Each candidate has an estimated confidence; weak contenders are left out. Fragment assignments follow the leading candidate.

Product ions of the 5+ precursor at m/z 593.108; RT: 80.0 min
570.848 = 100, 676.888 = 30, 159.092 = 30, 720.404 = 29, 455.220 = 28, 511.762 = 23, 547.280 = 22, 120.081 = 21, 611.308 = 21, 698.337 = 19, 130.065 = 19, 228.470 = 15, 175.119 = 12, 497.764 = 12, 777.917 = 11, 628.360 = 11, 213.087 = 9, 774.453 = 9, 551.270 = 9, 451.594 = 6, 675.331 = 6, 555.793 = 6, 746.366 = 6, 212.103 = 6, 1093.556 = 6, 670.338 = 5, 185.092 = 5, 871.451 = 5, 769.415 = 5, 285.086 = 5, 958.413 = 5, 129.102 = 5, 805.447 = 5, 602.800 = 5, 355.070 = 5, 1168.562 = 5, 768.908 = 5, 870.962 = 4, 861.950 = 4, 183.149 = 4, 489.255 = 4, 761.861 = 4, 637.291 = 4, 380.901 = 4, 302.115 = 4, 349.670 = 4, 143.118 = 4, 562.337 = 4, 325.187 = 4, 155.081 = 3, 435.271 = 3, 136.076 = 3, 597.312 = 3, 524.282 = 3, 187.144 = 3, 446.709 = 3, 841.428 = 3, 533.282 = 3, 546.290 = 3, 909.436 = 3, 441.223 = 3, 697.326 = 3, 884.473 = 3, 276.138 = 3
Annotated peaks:
| m/z | ion |
|---|---|
| 175.119 | y1 |
| 435.271 | y3 |
| 774.453 | y6 |
| 570.848 | y9^2 |
| 380.901 | y9^3 |
| 628.360 | y10^2 |
| 676.888 | y11^2 |
| 451.594 | y11^3 |
| 720.404 | y12^2 |
| 777.917 | y13^2 |
| 870.962 | y14^2 |
| 551.270 | b4 |
| 276.138 | b4^2 |
| 698.337 | b5 |
| 349.670 | b5^2 |
| 909.436 | b7 |
| 455.220 | b7^2 |
| 511.762 | b8^2 |
| 1093.556 | b9 |
| 547.280 | b9^2 |
| 611.308 | b10^2 |
| 761.861 | b12^2 |
| 562.337 | y9-17^2 |
| 768.908 | y13-18^2 |
| 861.950 | y14-18^2 |
| 446.709 | b7-17^2 |
| 602.800 | b10-17^2 |
| 670.338 | a5 |
| 185.092 | internal-SP |
| 212.103 | internal-PN |
| 213.087 | internal-PD |
| 302.115 | internal-WD |
| 325.187 | internal-PNL |
| 524.282 | internal-PNLAQ |
| 120.081 | immonium F |
| 159.092 | immonium W |
| 769.415 | y13-18^2+i |
What it could be:
  QREHFPNLAQWDSPDPLRPLEFLR: 0.98
PTMs: none
Theoretical neutral mass: 2960.5046 Da
Intensity explained: 77%
Backbone bonds with an ion: 14 of 23
Protein's organism: Homo sapiens
Neutral mass: 2960.504 Da

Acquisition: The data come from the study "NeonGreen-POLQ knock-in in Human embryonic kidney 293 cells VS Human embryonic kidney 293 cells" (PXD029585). Source organism: Homo sapiens. Recorded for this sample: strain: HEK-293T; material: nuclear extract; extract: mNeonGreen-Trap immunoprecipitation. Protein digestion was performed with trypsin. Note that the data were acquired on Orbitrap Exploris 480 with HCD fragmentation.